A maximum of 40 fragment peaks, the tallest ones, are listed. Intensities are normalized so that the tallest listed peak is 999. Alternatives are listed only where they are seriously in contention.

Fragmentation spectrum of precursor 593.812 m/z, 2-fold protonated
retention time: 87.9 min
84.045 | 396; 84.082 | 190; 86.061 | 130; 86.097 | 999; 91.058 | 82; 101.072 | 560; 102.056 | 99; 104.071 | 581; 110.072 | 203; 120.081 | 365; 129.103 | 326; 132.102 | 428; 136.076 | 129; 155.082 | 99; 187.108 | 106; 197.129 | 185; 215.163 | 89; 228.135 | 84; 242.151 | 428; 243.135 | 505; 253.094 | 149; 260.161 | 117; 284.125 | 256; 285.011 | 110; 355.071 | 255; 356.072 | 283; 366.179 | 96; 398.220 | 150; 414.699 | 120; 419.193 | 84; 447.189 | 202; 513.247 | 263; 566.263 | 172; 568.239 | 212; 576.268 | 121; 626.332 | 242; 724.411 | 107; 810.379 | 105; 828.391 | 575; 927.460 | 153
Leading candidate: FLHDISDVQL
Estimated confidence: 0.99
Alternative assignments: none
Modified residues: none | Bond coverage: 6 of 9 | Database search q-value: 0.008 | From protein: Ceramide synthase 1 (CERS1, P27544) | Position in protein: 207-216 | Organism: Homo sapiens | Residues the ladder does not order: F1-H3, S6-D7
Annotated peaks:
86.097 → Imm-L/I
828.391 → b7
101.072 → Imm-Q
243.135 → y2-NH3
132.102 → y1
242.151 → y2-H2O
84.045 → Imm-Q-NH3
120.081 → Imm-F
513.247 → b4
626.332 → b5
110.072 → Imm-H
927.460 → b8
398.220 → b3
253.094 → int HD
414.699 → b7(2+)
260.161 → y2
810.379 → b7-H2O
366.179 → int LHD
228.135 → int VQ

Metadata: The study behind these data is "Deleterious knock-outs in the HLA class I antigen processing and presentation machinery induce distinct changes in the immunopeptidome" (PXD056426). Sample source (organism): Homo sapiens. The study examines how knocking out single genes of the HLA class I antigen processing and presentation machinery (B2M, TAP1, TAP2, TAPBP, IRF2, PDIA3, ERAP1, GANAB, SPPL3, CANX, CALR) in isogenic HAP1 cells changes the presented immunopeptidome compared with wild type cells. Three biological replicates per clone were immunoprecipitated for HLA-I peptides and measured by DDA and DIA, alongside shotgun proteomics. The sample: strain: HAP1; material: cultured cells; extract: HLA class I immunopeptides (W6/32 immunoprecipitation). Protease digestion: not performed. Spectra were acquired by HCD fragmentation; the instrument was Q Exactive HF.